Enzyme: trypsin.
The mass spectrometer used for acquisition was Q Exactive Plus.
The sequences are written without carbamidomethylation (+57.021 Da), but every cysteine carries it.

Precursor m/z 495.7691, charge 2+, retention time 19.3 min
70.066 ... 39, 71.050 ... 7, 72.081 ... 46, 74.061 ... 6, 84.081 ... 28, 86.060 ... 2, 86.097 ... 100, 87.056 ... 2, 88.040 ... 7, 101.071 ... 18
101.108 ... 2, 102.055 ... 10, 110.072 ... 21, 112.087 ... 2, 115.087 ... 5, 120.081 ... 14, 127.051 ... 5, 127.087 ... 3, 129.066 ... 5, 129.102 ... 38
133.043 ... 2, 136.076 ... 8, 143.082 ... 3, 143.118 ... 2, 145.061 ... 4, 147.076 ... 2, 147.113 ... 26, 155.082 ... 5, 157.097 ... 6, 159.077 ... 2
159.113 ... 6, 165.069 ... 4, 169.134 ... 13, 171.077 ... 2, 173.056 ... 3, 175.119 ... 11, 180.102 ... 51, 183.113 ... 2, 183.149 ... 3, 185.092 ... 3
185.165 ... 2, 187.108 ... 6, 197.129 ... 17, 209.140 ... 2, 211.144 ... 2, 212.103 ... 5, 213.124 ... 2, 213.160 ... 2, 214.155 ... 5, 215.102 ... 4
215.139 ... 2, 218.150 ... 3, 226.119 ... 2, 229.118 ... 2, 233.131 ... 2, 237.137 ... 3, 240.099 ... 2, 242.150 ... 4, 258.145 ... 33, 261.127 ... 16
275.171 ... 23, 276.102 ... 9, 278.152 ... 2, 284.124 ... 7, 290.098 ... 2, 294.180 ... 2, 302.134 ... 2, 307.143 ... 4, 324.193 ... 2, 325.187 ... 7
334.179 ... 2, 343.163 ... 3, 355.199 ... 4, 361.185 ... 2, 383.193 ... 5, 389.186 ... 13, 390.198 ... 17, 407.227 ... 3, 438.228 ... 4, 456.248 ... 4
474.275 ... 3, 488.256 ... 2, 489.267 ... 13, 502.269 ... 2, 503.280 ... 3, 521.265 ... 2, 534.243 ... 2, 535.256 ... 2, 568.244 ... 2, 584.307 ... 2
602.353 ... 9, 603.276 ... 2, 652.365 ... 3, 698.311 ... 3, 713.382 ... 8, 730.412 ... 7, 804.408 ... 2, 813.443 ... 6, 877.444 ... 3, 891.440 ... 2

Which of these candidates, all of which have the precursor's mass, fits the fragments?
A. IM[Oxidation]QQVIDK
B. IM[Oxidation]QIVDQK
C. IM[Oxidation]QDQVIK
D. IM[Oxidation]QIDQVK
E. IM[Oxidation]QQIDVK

Candidate B, IM[Oxidation]QIVDQK.

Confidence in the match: 0.99
Fragment annotation: 147.113 y1; 275.171 y2; 390.198 y3; 489.267 y4; 602.353 y5; 730.412 y6; 877.444 y7; 261.127 b2; 389.186 b3; 502.269 b4; 129.102 y1-H2O; 258.145 y2-NH3; 713.382 y6-NH3; 813.443 y7-CH4SO; 197.129 b2-CH4SO; 325.187 b3-CH4SO; 584.307 b5-NH3; 652.365 b6-CH4SO; 233.131 a2; 474.275 a4; 343.163 int VDQ; 456.248 int QIVD; 488.256 int M[Oxidation]QIV; 72.081 immonium V; 84.081 immonium K-NH3; 86.097 immonium L/I; 88.040 immonium D; 101.071 immonium Q; 101.108 immonium K